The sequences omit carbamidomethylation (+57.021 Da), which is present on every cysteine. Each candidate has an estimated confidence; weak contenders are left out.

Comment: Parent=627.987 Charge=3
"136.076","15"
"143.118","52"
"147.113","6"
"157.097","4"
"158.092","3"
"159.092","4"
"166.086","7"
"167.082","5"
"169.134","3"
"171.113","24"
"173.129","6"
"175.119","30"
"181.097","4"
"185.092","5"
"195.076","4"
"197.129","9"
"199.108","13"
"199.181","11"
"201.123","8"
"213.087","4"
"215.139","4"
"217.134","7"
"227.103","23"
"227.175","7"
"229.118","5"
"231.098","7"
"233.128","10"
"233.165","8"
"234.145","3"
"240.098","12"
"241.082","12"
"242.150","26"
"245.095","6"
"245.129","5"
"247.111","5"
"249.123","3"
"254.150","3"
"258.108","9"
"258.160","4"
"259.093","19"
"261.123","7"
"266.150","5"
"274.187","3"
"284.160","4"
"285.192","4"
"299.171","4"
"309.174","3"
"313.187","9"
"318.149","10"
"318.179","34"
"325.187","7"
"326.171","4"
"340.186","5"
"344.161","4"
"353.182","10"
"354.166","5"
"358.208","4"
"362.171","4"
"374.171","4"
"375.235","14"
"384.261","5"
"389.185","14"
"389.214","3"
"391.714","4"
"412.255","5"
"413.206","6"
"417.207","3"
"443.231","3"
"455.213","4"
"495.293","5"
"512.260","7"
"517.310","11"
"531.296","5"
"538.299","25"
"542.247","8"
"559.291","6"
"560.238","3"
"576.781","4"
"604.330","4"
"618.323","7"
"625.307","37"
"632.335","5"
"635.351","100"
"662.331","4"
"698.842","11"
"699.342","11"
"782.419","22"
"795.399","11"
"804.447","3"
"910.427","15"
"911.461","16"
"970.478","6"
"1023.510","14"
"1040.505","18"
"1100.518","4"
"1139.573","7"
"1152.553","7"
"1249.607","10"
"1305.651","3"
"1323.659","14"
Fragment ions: 136.076 (Y immonium); 143.118 (a2); 157.097 (internal PS-28); 158.092 (y1-17); 167.082 (internal PS-18); 171.113 (b2); 173.129 (internal TV-28); 175.119 (y1); 185.092 (internal PS); 201.123 (internal TV); 217.134 (internal FP-28); 229.118 (internal VE); 231.098 (internal EE-28); 233.128 (internal PY-28); 241.082 (internal EE-18); 242.150 (b3); 245.095 (internal M[Oxidation]P); 245.129 (internal FP); 247.111 (internal VM[Oxidation]); 259.093 (internal EE); 261.123 (internal PY); 266.150 (internal PSV-18); 274.187 (y2); 284.160 (internal PSV); 285.192 (a4); 309.174 (y5-18^2+); 313.187 (b4); 318.149 (internal AVM[Oxidation]); 318.179 (y5^2+); 344.161 (internal VM[Oxidation]P); 358.208 (y3-17); 362.171 (internal PYT); 374.171 (internal EFP); 375.235 (y3); 384.261 (a5); 389.185 (internal AAVM[Oxidation]); 391.714 (y6^2+); 412.255 (b5); 413.206 (internal PSVE); 495.293 (b6-64); 531.296 (a6); 538.299 (y4); 542.247 (internal PSVEE); 559.291 (b6); 618.323 (y5-17); 635.351 (y5); 662.331 (y11^2+); 782.419 (y6); 911.461 (y7); 1040.505 (y8); 1139.573 (y9); 1305.651 (y11-18); 1323.659 (y11)
Leading candidate: GIAAVM[Oxidation]PSVEEFPYTVR, 99%
PTMs: oxidation on M6
Elemental formula: C85H132N20O26S
Source protein: Polyribonucleotide nucleotidyltransferase (pnp, B6ENE6)

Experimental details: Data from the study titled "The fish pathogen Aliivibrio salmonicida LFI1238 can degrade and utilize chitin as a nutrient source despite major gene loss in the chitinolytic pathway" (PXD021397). Sample organism: Aliivibrio salmonicida LFI1238. Sample conditions: strain: LFI1238; medium: minimal medium with 1% beta-chitin as sole carbon source; time: mid-exponential phase. The protease used was trypsin. Tandem mass spectra were obtained on Q Exactive by means of HCD fragmentation.